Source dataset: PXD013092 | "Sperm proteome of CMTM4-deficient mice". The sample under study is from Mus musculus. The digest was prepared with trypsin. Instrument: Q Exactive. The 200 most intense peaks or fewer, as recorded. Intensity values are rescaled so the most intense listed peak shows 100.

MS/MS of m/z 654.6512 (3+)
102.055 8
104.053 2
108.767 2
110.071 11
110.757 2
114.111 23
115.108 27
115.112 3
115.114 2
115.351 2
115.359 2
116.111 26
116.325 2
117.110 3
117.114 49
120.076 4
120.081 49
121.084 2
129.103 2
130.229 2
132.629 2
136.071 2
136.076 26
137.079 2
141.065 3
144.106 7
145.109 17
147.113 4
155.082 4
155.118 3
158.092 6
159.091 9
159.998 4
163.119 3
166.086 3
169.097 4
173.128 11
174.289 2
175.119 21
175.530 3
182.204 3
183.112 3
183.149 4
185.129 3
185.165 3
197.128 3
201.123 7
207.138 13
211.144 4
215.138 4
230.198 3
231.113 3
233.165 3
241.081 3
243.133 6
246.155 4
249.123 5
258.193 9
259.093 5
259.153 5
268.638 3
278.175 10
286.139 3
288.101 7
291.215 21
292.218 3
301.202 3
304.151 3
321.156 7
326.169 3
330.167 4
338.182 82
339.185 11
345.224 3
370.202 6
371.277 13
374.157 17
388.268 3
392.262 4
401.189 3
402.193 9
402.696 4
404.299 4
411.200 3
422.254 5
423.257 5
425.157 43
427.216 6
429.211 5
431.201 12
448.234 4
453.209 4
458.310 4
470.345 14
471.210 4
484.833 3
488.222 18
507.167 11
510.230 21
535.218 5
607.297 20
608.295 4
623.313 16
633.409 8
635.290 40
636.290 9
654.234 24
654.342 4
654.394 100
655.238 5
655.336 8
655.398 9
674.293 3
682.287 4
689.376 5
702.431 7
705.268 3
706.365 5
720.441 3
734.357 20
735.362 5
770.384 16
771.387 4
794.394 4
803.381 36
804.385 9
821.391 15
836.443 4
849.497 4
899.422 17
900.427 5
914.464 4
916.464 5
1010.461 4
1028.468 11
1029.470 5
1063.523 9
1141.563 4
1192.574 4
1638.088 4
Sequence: [iTRAQ4plex]-NGDGFVSLEEFLGDYR
Certainty: almost certain, 99%
Other candidates: n/a
Elemental formula: C85[13C]3H128N21[15N]O29
Theoretical neutral mass: 1960.9289 Da
Precursor error: +1.5 ppm
Cleavages seen: 14 of 15
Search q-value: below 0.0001
Taxon: Mus musculus
Fragment annotation:
y1	175.119
y2	338.182
y3	453.209
y4	510.230
y5	623.313
y6	770.384
y7	899.422
y8	1028.468
b1	259.153
b3	431.201
b4	488.222
b5	635.290
b6	734.357
b7	821.391
b9	1063.523
y1-NH3	158.092
y2-NH3	321.156
y8-H2O	1010.461
b7-H2O	803.381
b8-H2O	916.464
a5	607.297
a6	706.365
internal SL-CO	173.128
internal SL-H2O	183.112
internal SL	201.123
internal LE-CO	215.138
internal EE-H2O	241.081
internal LE	243.133
internal EE	259.093
internal LGD	286.139
internal SLE	330.167
imm. E	102.055
imm. F	120.081
imm. Y	136.076
whole tag	145.109
tag reporter	114.111
tag reporter	115.108
tag reporter	115.112
tag reporter	115.114
tag reporter	116.111
tag reporter	117.110
tag reporter	117.114
imm. F M+1	121.084
imm. Y M+1	137.079
y2 M+1	339.185
a5 M+1	608.295
b5 M+1	636.290
b6 M+1	735.362
y6 M+1	771.387
b7-H2O M+1	804.385
y7 M+1	900.427
y8 M+1	1029.470